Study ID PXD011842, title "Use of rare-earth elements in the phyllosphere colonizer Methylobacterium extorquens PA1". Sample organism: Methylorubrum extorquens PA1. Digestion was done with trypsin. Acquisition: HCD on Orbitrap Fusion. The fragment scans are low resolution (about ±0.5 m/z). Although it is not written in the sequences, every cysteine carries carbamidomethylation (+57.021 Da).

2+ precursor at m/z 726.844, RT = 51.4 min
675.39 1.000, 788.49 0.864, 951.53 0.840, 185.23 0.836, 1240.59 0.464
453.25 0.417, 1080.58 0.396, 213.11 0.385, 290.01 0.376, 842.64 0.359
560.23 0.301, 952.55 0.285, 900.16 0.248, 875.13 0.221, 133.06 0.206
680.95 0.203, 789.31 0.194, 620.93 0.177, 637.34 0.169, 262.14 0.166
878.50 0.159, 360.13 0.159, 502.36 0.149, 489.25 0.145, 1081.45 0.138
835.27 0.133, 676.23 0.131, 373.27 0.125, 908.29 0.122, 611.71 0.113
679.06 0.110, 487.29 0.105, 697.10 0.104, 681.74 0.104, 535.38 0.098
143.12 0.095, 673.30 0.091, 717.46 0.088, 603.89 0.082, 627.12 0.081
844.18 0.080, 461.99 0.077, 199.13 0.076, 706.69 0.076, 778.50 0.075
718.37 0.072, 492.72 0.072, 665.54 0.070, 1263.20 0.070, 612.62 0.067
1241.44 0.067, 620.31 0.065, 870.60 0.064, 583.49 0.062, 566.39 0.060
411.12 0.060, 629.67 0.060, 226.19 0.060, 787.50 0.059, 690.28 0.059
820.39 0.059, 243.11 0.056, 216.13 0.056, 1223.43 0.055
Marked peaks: 185.23 a2 | 213.11 b2 | 360.13 y4 | 373.27 b3 | 489.25 y5 | 502.36 b4 | 560.23 y6 | 620.93 y11++ | 637.34 a5 | 665.54 b5 | 675.39 y7 | 676.23 y7 isotope | 778.50 b6 | 788.49 y8 | 789.31 y8 isotope | 951.53 y9 | 952.55 y9 isotope | 1080.58 y10 | 1081.45 y10 isotope | 1240.59 y11 | 1241.44 y11 isotope
Proposed peptide: VICEYLDAEAGGR, 99%
Backbone bonds with an ion: 8 of 12
Measured neutral mass: 1451.673 Da
Stretches of unproven order: V1-I2, A10-R13